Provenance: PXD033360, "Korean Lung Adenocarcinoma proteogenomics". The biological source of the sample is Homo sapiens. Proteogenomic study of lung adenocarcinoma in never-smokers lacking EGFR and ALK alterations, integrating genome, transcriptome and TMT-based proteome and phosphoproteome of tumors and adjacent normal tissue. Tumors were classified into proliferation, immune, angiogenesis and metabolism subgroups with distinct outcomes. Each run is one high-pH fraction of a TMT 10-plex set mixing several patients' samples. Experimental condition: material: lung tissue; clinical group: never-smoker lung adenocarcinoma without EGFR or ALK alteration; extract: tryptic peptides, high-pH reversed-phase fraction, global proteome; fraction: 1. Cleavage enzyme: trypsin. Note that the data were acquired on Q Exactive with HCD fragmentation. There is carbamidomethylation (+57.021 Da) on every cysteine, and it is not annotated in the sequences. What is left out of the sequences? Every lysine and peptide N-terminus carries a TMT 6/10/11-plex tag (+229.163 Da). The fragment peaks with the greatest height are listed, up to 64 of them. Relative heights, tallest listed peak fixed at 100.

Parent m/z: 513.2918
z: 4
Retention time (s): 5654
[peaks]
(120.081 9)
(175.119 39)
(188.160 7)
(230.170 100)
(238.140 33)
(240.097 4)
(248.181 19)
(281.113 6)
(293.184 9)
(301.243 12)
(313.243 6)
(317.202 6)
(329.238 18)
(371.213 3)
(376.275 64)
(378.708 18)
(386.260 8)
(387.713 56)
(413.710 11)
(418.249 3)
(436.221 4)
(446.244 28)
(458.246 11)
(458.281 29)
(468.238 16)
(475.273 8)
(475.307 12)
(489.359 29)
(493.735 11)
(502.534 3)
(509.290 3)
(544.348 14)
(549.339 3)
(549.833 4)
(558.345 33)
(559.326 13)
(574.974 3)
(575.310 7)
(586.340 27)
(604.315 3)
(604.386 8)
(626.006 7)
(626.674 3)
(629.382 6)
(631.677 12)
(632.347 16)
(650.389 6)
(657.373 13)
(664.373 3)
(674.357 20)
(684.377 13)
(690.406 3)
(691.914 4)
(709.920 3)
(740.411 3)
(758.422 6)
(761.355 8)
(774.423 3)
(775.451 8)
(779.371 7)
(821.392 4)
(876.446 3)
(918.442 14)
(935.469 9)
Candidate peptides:
#1 VEQATKPSFESGRR, 0.99
Monoisotopic mass: 2049.1373 Da
Matched intensity: 47%
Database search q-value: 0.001
From protein: RNA-binding motif protein, X chromosome (RBMX, P38159)
Location: 81-94
Taxon: Homo sapiens
Stretches of unproven order: P7-S8, S11-R13
Peak annotations:
whole tag: 230.170
y1: 175.119
b6^2+: 558.345
y4^2+: 238.140
b2: 458.281
b3: 586.340
b1: 329.238
y8^2+: 468.238
y8-NH3: 918.442
b4: 657.373
a1: 301.243
y4-NH3: 458.246
y8: 935.469
imm F: 120.081
y4: 475.273
b5: 758.422
a4: 629.382
b8^2+: 650.389
y7-NH3: 821.392
b6-NH3^2+: 549.833
y3-NH3: 371.213
y5: 604.315
b5-H2O: 740.411
b6-H2O^2+: 549.339